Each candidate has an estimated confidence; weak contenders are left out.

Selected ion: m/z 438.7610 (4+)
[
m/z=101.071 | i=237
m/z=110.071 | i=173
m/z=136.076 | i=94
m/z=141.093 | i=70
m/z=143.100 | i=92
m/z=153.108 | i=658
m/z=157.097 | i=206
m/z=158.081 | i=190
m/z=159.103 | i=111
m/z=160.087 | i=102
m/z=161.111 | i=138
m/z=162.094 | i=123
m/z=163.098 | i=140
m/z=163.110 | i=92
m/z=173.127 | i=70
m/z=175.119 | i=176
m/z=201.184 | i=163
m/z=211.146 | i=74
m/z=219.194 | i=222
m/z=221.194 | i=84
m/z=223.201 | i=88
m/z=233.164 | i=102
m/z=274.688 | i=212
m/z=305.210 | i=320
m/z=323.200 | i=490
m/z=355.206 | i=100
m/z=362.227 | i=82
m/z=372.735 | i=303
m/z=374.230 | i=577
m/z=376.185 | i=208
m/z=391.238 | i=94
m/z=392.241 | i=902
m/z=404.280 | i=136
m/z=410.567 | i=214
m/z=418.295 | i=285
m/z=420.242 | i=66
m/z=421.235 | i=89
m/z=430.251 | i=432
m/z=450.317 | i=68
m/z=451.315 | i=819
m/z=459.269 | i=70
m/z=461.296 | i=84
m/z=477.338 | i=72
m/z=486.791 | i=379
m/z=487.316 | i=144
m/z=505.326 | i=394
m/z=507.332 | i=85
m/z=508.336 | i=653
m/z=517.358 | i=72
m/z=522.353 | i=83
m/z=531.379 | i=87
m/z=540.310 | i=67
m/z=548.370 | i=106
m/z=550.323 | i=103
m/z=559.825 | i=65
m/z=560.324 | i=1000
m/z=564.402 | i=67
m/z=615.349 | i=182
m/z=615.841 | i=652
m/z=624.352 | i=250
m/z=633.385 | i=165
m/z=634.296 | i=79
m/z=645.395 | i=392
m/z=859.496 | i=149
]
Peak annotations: 101.071 = imm(Q); 110.071 = imm(H); 305.210 = cleaved tag; 323.200 = y3^2; 372.735 = y4^2; 376.185 = int(FID); 392.241 = b1; 430.251 = y5^2; 451.315 = y1; 486.791 = y6^2; 487.316 = b2-H2O; 505.326 = b2; 508.336 = y2; 560.324 = y7^2; 615.349 = y8-H2O^2; 615.841 = y8-NH3^2; 624.352 = y8^2; 633.385 = b3; 645.395 = y3; 859.496 = y5
Top candidate: (itraq8)-SIQFIDVHGK(itraq8) - confident
Theoretical neutral mass: 1751.0191 Da
Bonds covered: 9 of 9
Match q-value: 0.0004
Protein match: Phosphoribosylformylglycinamidine cyclo-ligase (PHATRDRAFT_47067, B7G2B9)
Taxon: Phaeodactylum tricornutum

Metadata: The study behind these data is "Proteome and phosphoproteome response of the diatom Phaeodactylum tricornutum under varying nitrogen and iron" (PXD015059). Taxonomy: Phaeodactylum tricornutum. Conditions of this sample: material: cells. The protein sample was treated with trypsin for digestion. Acquisition was done on LTQ Orbitrap Velos.